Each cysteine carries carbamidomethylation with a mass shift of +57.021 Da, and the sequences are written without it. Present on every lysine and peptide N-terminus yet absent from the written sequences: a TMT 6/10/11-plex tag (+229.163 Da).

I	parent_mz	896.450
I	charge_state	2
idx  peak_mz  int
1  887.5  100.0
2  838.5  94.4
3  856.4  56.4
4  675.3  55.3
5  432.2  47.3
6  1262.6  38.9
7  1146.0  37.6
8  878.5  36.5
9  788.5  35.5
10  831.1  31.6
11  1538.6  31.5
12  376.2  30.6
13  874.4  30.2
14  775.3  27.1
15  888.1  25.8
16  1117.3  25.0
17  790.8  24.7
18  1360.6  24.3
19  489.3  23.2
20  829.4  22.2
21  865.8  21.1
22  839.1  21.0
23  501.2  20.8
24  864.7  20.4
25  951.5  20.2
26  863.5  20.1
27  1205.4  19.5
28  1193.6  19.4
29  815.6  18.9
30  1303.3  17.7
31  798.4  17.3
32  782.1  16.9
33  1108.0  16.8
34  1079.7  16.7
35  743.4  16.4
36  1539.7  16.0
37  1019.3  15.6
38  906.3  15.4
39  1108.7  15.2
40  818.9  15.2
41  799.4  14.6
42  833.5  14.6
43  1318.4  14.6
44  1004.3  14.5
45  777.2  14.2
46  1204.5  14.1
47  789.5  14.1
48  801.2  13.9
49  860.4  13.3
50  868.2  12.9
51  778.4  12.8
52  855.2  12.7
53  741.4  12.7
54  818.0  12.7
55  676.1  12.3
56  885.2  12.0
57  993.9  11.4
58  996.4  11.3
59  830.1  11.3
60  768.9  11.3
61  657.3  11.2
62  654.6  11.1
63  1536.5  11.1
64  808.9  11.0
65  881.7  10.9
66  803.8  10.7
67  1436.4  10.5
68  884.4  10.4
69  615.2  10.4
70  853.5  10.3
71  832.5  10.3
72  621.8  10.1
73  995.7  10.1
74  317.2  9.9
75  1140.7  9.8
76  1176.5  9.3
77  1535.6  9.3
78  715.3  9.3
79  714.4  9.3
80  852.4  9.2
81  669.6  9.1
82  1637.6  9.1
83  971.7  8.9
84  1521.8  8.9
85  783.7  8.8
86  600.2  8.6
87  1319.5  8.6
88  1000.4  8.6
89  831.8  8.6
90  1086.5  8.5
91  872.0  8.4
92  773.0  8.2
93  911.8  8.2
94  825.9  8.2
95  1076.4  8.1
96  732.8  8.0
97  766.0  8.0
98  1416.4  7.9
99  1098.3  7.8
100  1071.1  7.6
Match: SDS[Phospho]NQYIGELK, 95%
Modifications: phosphorylation on S3
Theoretical neutral mass: 1790.8857 Da
Explained intensity: 32%
From protein: Ecotropic viral integration site 5 protein homolog (EVI5, O60447)
Species: Homo sapiens
Precursor neutral mass: 1790.885 Da
Assigned peaks:
  887.5 precursor-H2O(2+)
  675.3 y4
  432.2 b2
  1262.6 y9-H3PO4
  788.5 y5
  376.2 y1
  1117.3 b7
  1360.6 y9
  489.3 y2
  501.2 b3-H3PO4
  951.5 y6
  1205.4 b9-H3PO4
  1193.6 y8
  1019.3 b7-H3PO4
  906.3 b6-H3PO4
  1004.3 b6
  789.5 y5 13C
  657.3 y4-H2O
  615.2 b4-H3PO4
  317.2 b1
  1076.4 b8-H3PO4
  1416.4 b10

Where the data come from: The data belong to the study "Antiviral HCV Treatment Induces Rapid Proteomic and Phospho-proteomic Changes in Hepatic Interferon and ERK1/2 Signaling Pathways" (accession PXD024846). Taxon: Homo sapiens. Recorded for this sample: material: liver biopsy; clinical group: chronic hepatitis C virus infection; treatment: before and after direct-acting antiviral therapy mixed in TMT plex. MS instrument: Orbitrap Fusion. Low-resolution MS/MS; allow 0.5 m/z on fragment masses.